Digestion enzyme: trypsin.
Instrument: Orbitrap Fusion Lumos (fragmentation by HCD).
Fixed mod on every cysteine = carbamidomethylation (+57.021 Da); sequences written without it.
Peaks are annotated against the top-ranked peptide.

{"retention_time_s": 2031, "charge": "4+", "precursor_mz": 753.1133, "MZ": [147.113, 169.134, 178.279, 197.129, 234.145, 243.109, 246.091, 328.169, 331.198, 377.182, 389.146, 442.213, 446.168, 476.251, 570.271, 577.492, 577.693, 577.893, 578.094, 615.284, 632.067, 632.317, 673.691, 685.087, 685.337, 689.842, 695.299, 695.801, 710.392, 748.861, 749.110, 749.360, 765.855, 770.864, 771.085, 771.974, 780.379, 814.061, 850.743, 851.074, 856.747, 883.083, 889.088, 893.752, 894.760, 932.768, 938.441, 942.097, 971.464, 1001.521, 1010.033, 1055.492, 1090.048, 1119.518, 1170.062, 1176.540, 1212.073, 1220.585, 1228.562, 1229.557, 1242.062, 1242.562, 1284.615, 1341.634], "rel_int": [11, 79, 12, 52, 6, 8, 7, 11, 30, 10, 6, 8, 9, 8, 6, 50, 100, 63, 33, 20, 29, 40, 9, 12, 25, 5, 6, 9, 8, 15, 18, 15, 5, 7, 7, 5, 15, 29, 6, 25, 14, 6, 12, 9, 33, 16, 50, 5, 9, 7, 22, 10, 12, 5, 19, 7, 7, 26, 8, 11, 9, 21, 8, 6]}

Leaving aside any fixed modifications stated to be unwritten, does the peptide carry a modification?
No modifications to list.

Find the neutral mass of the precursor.
Applying (m/z − 1.00728) × 4 yields 3008.424 Da.

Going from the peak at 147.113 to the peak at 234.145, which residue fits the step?
That is a gap of 87.032, so it matches serine (S) (residue mass 87.032).

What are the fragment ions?
147.113 → y1
234.145 → y2
331.198 → y3
1010.033 → y16(2+)
673.691 → y16(3+)
1090.048 → y17(2+)
1170.062 → y18(2+)
780.379 → y18(3+)
1220.585 → y19(2+)
814.061 → y19(3+)
1284.615 → y20(2+)
856.747 → y20(3+)
1341.634 → y21(2+)
894.760 → y21(3+)
938.441 → y22(3+)
971.464 → y23(3+)
197.129 → b2
328.169 → b3
442.213 → b4
570.271 → b5
851.074 → b20(3+)
893.752 → b21(3+)
1001.521 → y16-NH3(2+)
1212.073 → y19-NH3(2+)
169.134 → a2
748.861 → precursor-NH3(4+)
243.109 → internal NQ
246.091 → internal MN
749.110 → precursor-NH3(4+) 13C
749.360 → precursor-NH3(4+) 13C2

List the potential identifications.
PVMNQTCCPQYTIRCRPLQFQPSK (confident)

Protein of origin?
Arginyl-tRNA--protein transferase 1 (ATE1, O95260, Homo sapiens), residues 65 to 88.

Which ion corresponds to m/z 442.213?
m/z 442.213 corresponds to b4, i.e. the first 4 residues (PVMN), charge 1+.

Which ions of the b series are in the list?
b2, b3, b4, b5, b20 and b21.